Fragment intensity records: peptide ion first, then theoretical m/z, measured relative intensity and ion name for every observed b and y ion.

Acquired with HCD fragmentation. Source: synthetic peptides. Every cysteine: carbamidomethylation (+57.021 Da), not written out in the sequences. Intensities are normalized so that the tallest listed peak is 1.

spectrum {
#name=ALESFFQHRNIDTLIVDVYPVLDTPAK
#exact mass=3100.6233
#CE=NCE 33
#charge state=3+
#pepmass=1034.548
147.113:0.271 <y1>
185.128:0.417 <b2>
218.150:0.146 <y2>
314.171:0.229 <b3>
315.203:1.000 <y3>
372.219:0.083 <y7²⁺>
401.203:0.104 <b4>
416.250:0.688 <y4>
420.745:0.062 <y8²⁺>
502.277:0.062 <y9²⁺>
531.277:0.208 <y5>
548.271:0.083 <b5>
558.783:0.083 <b9²⁺>
615.804:0.250 <b10²⁺>
644.361:0.375 <y6>
658.858:0.146 <y12²⁺>
672.346:0.229 <b11²⁺>
695.340:0.083 <b6>
729.860:0.771 <b12²⁺>
743.430:0.104 <y7>
780.384:0.688 <b13²⁺>
822.466:0.188 <y15²⁺>
836.926:0.500 <b14²⁺>
840.483:0.979 <y8>
879.980:0.104 <y16²⁺>
893.468:0.250 <b15²⁺>
943.002:0.042 <b16²⁺>
1000.515:0.375 <b17²⁺>
1003.546:0.458 <y9>
1102.614:0.167 <y10>
1116.558:0.083 <b9>
1131.581:0.042 <b19²⁺>
1217.641:0.292 <y11>
1230.601:0.062 <b10>
1277.687:0.042 <y22²⁺>
1316.710:0.208 <y12>
1343.686:0.042 <b11>
1458.712:0.062 <b12>
}

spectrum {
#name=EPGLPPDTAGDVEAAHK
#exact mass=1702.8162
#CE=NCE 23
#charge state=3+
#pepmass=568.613
397.208:0.010 <b4>
605.789:0.030 <y12²⁺>
654.315:1.000 <y13²⁺>
739.368:0.020 <y15²⁺>
807.388:0.010 <b8>
}

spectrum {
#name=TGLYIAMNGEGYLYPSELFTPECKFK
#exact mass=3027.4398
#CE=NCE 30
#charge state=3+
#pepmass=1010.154
147.113:0.020 <y1>
159.076:0.130 <b2>
272.160:0.890 <b3>
294.181:0.080 <y2>
404.705:0.030 <y6²⁺>
422.276:0.030 <y3>
435.224:0.490 <b4>
455.229:0.020 <y7²⁺>
548.308:0.160 <b5>
582.307:0.140 <y4>
619.345:0.090 <b6>
693.342:0.030 <y11²⁺>
741.869:0.300 <y12²⁺>
750.385:0.030 <b7>
808.402:1.000 <y6>
823.400:0.090 <y13²⁺>
879.942:0.030 <y14²⁺>
909.450:0.450 <y7>
989.985:0.080 <y16²⁺>
1056.518:0.310 <y8>
1083.017:0.090 <y18²⁺>
1107.514:0.070 <b11>
1140.038:0.040 <y19²⁺>
1169.602:0.180 <y9>
1205.558:0.080 <y20²⁺>
1241.077:0.130 <y21²⁺>
1297.619:0.070 <y22²⁺>
1385.677:0.120 <y11>
1482.730:0.990 <y12>
1645.793:0.170 <y13>
}

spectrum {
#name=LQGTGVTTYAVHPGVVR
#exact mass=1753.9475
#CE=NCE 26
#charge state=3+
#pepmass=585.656
175.119:0.020 <y1>
242.150:0.330 <b2>
299.171:0.050 <b3>
332.698:0.030 <y6²⁺>
400.219:0.020 <b4>
417.751:0.020 <y8²⁺>
499.283:0.050 <y9²⁺>
527.330:0.210 <y5>
549.806:0.060 <y10²⁺>
600.330:0.250 <y11²⁺>
649.864:0.050 <y12²⁺>
664.389:0.120 <y6>
678.375:0.180 <y13²⁺>
728.899:0.090 <y14²⁺>
757.410:1.000 <y15²⁺>
758.404:0.180 <b8>
763.457:0.060 <y7>
821.439:0.030 <y16²⁺>
834.494:0.080 <y8>
997.558:0.040 <y9>
1098.605:0.030 <y10>
1199.653:0.040 <y11>
}

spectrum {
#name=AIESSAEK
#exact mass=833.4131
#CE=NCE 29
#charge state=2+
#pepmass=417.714
147.113:0.110 <y1>
185.128:0.240 <b2>
276.155:0.110 <y2>
347.193:0.060 <y3>
382.195:0.020 <y7²⁺>
434.225:0.090 <y4>
521.257:0.280 <y5>
650.299:1.000 <y6>
763.383:0.050 <y7>
}

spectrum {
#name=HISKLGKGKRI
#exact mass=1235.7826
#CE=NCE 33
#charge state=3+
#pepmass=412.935
132.102:0.099 <y1>
251.150:0.535 <b2>
301.211:0.127 <y5²⁺>
329.722:0.366 <y6²⁺>
382.742:0.183 <b7²⁺>
416.298:0.099 <y3>
450.311:0.127 <y8²⁺>
466.277:0.127 <b4>
473.319:0.887 <y4>
493.827:1.000 <y9²⁺>
550.369:0.605 <y10²⁺>
601.414:0.141 <y5>
658.436:0.859 <y6>
771.520:0.296 <y7>
}

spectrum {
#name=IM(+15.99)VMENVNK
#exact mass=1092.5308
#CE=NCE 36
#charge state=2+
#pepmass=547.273
147.113:0.260 <y1>
261.127:0.970 <b2>
261.156:0.840 <y2>
360.224:0.140 <y3>
474.267:0.400 <y4>
490.731:0.040 <y8²⁺>
491.236:0.070 <b4>
603.310:0.400 <y5>
620.278:0.040 <b5>
734.350:0.860 <y6>
833.419:1.000 <y7>
980.454:0.190 <y8>
}

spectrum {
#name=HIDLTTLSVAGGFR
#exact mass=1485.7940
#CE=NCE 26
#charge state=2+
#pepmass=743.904
175.119:0.030 <y1>
251.150:0.770 <b2>
366.177:0.160 <b3>
436.230:0.060 <y4>
479.261:0.170 <b4>
507.267:0.080 <y5>
580.309:0.090 <b5>
606.336:0.060 <y6>
681.357:0.030 <b6>
693.368:0.190 <y7>
794.441:0.070 <b7>
806.452:0.070 <y8>
881.473:0.050 <b8>
907.500:0.220 <y9>
980.541:0.030 <b9>
1008.547:0.270 <y10>
1051.578:0.040 <b10>
1121.631:0.200 <y11>
1236.658:1.000 <y12>
1349.742:0.190 <y13>
}

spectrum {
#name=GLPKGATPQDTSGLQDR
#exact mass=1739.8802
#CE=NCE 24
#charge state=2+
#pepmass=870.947
175.119:0.060 <y1>
268.166:0.010 <b3>
396.261:0.010 <b4>
418.204:0.010 <y3>
453.282:0.040 <b5>
524.319:0.080 <b6>
588.310:0.010 <y5>
625.367:0.160 <b7>
675.342:0.010 <y6>
737.368:0.020 <y14²⁺>
776.390:0.100 <y7>
785.895:1.000 <y15²⁺>
842.437:0.020 <y16²⁺>
891.417:0.030 <y8>
965.505:0.060 <b10>
1116.528:0.300 <y10>
1217.576:0.090 <y11>
1288.613:0.040 <y12>
1345.634:0.160 <y13>
1473.729:0.020 <y14>
1566.776:0.020 <b16>
}

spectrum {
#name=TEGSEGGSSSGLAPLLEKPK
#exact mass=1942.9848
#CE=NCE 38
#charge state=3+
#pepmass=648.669
147.113:0.070 <y1>
231.098:0.530 <b2>
244.166:0.540 <y2>
288.119:0.160 <b3>
372.261:0.350 <y3>
375.151:0.020 <b4>
412.766:0.330 <y7²⁺>
448.284:0.030 <y8²⁺>
501.303:0.250 <y4>
504.194:0.020 <b5>
614.387:0.460 <y5>
618.237:0.020 <b7>
727.471:0.270 <y6>
824.524:1.000 <y7>
895.561:0.330 <y8>
936.354:0.080 <b11>
1008.645:0.050 <y9>
1065.667:0.120 <y10>
1152.699:0.130 <y11>
1239.731:0.060 <y12>
1326.763:0.020 <y13>
1440.806:0.020 <y15>
}

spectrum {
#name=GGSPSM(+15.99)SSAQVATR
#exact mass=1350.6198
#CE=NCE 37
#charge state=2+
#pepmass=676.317
115.050:0.010 <b2>
175.119:0.150 <y1>
202.082:0.050 <b3>
276.167:0.120 <y2>
299.135:0.020 <b4>
347.204:0.330 <y3>
386.167:0.020 <b5>
446.272:0.220 <y4>
483.737:0.030 <y9²⁺>
527.253:0.020 <y10²⁺>
574.331:0.210 <y5>
575.780:0.440 <y11²⁺>
619.296:0.030 <y12²⁺>
645.368:0.340 <y6>
732.400:0.490 <y7>
819.432:1.000 <y8>
966.467:0.230 <y9>
1053.499:0.320 <y10>
1150.552:0.040 <y11>
}

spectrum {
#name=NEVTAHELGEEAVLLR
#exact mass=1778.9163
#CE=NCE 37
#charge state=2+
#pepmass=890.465
175.119:0.420 <y1>
244.093:1.000 <b2>
343.161:0.300 <b3>
401.287:0.070 <y3>
444.209:0.130 <b4>
500.355:0.070 <y4>
571.393:0.260 <y5>
633.346:0.280 <y11²⁺>
652.305:0.090 <b6>
700.435:0.160 <y6>
719.388:0.060 <y13²⁺>
781.348:0.170 <b7>
829.478:0.100 <y7>
886.499:0.660 <y8>
999.583:0.950 <y9>
1128.626:0.870 <y10>
1265.685:0.700 <y11>
1336.722:0.360 <y12>
1379.644:0.060 <b13>
1437.770:0.430 <y13>
1536.838:0.070 <y14>
}

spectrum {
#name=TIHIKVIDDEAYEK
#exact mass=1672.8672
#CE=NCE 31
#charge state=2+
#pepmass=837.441
147.113:0.120 <y1>
215.139:0.020 <b2>
276.155:0.130 <y2>
352.198:1.000 <b3>
439.219:0.150 <y3>
465.282:0.300 <b4>
510.256:0.110 <y4>
582.817:0.050 <b10²⁺>
593.377:0.080 <b5>
618.335:0.090 <b11²⁺>
639.298:0.130 <y5>
661.846:0.050 <y11²⁺>
692.445:0.110 <b6>
699.867:0.020 <b12²⁺>
730.375:0.740 <y12²⁺>
754.325:0.150 <y6>
764.388:0.020 <b13²⁺>
786.917:0.040 <y13²⁺>
805.529:0.070 <b7>
869.352:0.140 <y7>
920.556:0.070 <b8>
982.436:0.260 <y8>
1035.583:0.060 <b9>
1081.505:0.350 <y9>
1164.626:0.040 <b10>
1209.600:0.660 <y10>
1235.663:0.120 <b11>
1322.684:0.320 <y11>
1398.726:0.070 <b12>
1459.743:0.050 <y12>
1527.769:0.040 <b13>
}